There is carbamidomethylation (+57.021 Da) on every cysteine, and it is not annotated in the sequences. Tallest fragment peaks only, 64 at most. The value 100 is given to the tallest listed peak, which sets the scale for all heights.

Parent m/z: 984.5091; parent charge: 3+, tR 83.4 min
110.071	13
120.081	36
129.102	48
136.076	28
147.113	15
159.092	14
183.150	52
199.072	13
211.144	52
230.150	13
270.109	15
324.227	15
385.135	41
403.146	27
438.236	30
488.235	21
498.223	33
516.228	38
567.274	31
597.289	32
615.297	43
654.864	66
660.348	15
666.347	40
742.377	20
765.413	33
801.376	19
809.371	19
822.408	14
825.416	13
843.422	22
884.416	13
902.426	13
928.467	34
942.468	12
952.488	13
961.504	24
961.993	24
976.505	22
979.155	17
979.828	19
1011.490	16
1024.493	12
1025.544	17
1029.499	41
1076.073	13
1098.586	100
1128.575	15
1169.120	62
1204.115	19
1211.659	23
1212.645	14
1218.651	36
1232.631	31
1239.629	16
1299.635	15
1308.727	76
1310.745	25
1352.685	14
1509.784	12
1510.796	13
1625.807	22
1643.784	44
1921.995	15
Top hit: ESADLVWTKPLSDGGSPILGYVVEYQK (near certain, 99%)
PTMs: none | Chemical formula: C135H207N31O43 | Calculated monoisotopic mass: 2950.4964 Da | Precursor error: +3.1 ppm | Bond coverage: 16 of 26 | From protein: Titin (Ttn, A2ASS6) | Residues: 19607-19633 | Protein's organism: Mus musculus | Neutral mass: 2950.505 Da
Identified fragments: 1098.586 -> y9 | 1308.727 -> y11 | 654.864 -> y11^2 | 1169.120 -> y21^2 | 183.150 -> int PL-CO | 211.144 -> int PL | 129.102 -> y1-H2O | 1643.784 -> b16 | 615.297 -> b6 | 385.135 -> b4-H2O | 666.347 -> y5 | 516.228 -> b5 | 1218.651 -> y22^2 | 928.467 -> y7 | 498.223 -> b5-H2O | 765.413 -> y6 | 597.289 -> b6-H2O | 567.274 -> y4 | 438.236 -> y3 | 136.076 -> Imm-Y | 403.146 -> b4 | 961.504 -> y18^2 | 1211.659 -> y10 | 1625.807 -> b16-H2O | 488.235 -> a5 | 801.376 -> b7 | 1025.544 -> y19^2 | 1921.995 -> y18 | 324.227 -> int PIL | 270.109 -> b3-H2O | 147.113 -> y1 | 822.408 -> b16^2 | 159.092 -> Imm-W | 1510.796 -> y14 iso1 | 902.426 -> b8 | 952.488 -> y18-H2O^2 | 199.072 -> b2-H2O | 884.416 -> b8-H2O | 230.150 -> int TK | 1076.073 -> y20^2 | 1509.784 -> y14

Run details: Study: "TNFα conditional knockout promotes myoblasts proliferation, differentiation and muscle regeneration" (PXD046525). Organism of origin: Mus musculus. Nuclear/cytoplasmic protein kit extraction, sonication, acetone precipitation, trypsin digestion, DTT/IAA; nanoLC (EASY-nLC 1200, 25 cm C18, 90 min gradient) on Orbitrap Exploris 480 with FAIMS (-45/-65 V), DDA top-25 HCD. Recorded for this sample: material: primary myoblasts; genotype: floxed control (Tnf flox); time: 2 days differentiation; extract: nuclear protein fraction. Digestion enzyme: trypsin. Instrument = Orbitrap Exploris 480; fragmentation = HCD.